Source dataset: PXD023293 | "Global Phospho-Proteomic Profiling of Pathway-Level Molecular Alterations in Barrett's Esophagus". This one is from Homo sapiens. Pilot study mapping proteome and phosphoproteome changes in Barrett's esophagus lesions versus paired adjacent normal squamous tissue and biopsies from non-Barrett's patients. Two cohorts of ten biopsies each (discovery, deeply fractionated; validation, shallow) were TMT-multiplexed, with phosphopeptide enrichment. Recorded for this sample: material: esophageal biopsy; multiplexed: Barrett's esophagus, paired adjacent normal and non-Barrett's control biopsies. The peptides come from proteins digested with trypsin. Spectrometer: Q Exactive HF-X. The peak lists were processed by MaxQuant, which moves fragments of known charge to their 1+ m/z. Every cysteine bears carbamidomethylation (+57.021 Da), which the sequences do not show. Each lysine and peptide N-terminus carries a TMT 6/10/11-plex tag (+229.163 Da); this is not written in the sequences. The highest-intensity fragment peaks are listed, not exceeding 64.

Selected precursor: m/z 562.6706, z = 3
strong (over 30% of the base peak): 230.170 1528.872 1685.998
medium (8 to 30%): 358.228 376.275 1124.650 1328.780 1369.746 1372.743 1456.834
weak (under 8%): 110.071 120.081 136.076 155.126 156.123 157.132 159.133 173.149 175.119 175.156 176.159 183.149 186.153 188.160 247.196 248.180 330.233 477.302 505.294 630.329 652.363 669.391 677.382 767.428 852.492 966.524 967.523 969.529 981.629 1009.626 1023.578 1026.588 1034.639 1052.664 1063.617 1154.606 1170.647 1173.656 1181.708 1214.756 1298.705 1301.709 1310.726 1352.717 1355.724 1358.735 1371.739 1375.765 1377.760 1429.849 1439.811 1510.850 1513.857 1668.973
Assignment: QFFKDWK
Confidence in the match: 99%
Formula: C74[13C]12H127N14[15N]3O17
Monoisotopic mass: 1684.9909 Da
Mass error: -0.6 ppm
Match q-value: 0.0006
From protein: Macrophage-capping protein (CAPG, P40121)
Residues whose order the peaks leave open: none
Fragment annotation: 120.081 is imm F, 230.170 is cleaved tag, 330.233 is a1, 358.228 is b1, 376.275 is y1, 477.302 is a2, 505.294 is b2, 652.363 is b3, 677.382 is y3, 767.428 is int(FFKD), 981.629 is a4, 1009.626 is b4, 1034.639 is y4, 1124.650 is b5, 1181.708 is y5, 1310.726 is b6, 1328.780 is y6, 1685.998 is p